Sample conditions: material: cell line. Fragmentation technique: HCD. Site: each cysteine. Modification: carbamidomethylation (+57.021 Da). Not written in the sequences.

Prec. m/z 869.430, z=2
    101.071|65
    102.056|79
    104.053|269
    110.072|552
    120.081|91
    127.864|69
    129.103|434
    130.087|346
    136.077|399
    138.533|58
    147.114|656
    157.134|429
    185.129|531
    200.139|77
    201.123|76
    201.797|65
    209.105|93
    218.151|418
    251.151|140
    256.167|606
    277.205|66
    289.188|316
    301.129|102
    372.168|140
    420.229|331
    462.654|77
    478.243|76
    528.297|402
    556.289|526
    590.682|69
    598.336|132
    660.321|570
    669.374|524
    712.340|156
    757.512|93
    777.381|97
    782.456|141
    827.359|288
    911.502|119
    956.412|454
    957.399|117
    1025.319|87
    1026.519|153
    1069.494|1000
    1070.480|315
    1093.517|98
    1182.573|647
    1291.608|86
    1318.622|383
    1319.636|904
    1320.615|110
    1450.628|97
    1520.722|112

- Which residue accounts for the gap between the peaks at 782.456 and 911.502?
  Spacing 129.046 -> glutamate (E), residue mass 129.043.

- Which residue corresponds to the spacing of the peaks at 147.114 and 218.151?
  The difference is 71.037, which corresponds to alanine (A), residue mass 71.037.

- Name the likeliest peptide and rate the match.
  AIAYHLLEDYEMAAK - 99%

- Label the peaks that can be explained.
  - 1069.494: y9
- 1319.636: y11
- 147.114: y1
- 1182.573: y10
- 256.167: b3
- 660.321: y11^2
- 110.072: immonium H
- 185.129: b2
- 556.289: b5
- 669.374: b6
- 956.412: y8
- 129.103: y1-H2O
- 157.134: a2
- 218.151: y2
- 528.297: a5
- 136.077: immonium Y
- 1318.622: b11
- 130.087: y1-NH3
- 420.229: y4
- 289.188: y3
- 827.359: y7
- 104.053: immonium M
- 712.340: y6
- 1026.519: b9
- 782.456: b7
- 251.151: internal HL
- 372.168: internal AYH
- 911.502: b8
- 1520.722: b13
- 301.129: internal YH
- 777.381: y13^2
- 102.056: immonium E
- 200.139: y2-H2O
- 201.123: y2-NH3

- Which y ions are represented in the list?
  y1, y2, y3, y4, y6, y7, y8, y9, y10, y11 and y13.